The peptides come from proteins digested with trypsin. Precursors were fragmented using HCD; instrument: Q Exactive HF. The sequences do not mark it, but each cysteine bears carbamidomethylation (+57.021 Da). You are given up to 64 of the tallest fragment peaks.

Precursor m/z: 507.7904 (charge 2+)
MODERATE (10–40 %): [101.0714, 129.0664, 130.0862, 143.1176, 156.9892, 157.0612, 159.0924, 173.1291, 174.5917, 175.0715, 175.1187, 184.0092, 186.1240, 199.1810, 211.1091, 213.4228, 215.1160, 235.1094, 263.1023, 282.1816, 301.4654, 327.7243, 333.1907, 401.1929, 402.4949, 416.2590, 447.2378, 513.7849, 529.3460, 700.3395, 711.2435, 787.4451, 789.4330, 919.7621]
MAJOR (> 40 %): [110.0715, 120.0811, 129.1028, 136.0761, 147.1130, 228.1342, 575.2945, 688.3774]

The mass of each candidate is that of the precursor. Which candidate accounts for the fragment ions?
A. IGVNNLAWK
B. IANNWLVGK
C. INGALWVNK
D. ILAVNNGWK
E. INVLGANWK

E fits best. Matching the b and y ions to the spectrum gives 2 for A, 1 for B, 3 for C, 2 for D and 7 for E.

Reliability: very strong
Assigned peaks: b2 228.13, y5 575.29, y1-H2O 129.10, y6 688.38, y1 147.11, y7 787.45, y2 333.19, y1-NH3 130.09, imm(W) 159.09, y3 447.24, b2-NH3 211.11